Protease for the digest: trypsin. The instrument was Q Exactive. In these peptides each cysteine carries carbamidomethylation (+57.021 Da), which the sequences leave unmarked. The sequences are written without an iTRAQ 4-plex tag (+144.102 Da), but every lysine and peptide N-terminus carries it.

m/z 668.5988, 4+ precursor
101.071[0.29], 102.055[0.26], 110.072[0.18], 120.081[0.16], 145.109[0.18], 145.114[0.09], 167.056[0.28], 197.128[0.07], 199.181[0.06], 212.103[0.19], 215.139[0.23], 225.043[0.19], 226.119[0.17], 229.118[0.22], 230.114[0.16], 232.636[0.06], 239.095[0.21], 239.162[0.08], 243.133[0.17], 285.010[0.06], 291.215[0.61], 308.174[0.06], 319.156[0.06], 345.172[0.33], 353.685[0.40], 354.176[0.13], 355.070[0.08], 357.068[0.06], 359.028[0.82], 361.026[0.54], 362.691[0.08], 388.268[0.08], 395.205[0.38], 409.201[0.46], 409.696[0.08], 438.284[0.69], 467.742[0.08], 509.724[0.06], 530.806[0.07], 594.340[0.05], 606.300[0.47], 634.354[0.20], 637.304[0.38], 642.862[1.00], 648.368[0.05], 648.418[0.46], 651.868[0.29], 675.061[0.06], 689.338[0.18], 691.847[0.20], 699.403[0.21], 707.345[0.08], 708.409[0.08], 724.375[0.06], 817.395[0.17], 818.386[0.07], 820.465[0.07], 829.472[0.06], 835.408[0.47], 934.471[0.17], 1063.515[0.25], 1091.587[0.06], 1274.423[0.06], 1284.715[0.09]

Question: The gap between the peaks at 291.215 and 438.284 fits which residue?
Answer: The peaks are 147.069 apart, matching phenylalanine (F) with residue mass 147.068.

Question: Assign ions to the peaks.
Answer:
m/z 291.22: y1 +K
m/z 438.28: y2 +F
m/z 648.42: y4 +PI
m/z 691.85: y10(2+)
m/z 308.17: b1 +Y
m/z 395.21: b2 +S
m/z 606.30: b4 +PN
m/z 707.35: b5 +T
m/z 835.41: b6 +Q
m/z 934.47: b7 +V
m/z 1063.52: b8 +E
m/z 594.34: y9-H3PO4(2+)
m/z 1284.72: y10-H3PO4
m/z 642.86: y10-H3PO4(2+)
m/z 699.40: y11-H3PO4(2+)
m/z 820.47: y13-H3PO4(2+)
m/z 689.34: b5-H2O
m/z 817.40: b6-H2O
m/z 818.39: b6-NH3
m/z 212.10: internal PN
m/z 215.14: internal EI-CO
m/z 226.12: internal PQ
m/z 229.12: internal VE
m/z 230.11: internal TQ
m/z 243.13: internal EI
m/z 101.07: imm(Q)
m/z 102.06: imm(E)
m/z 120.08: imm(F)
m/z 145.11: cleaved tag

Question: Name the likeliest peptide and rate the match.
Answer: YSPNTQVEILPQGRES(+79.97)PIFK
Confidence in the match: 99%

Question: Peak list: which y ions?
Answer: y1, y2, y4 and y10.

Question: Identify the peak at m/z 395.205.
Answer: m/z 395.205 is due to b2, that is, the first 2 residues (YS), charge 1+.

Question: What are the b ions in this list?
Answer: b1, b2, b4, b5, b6, b7 and b8.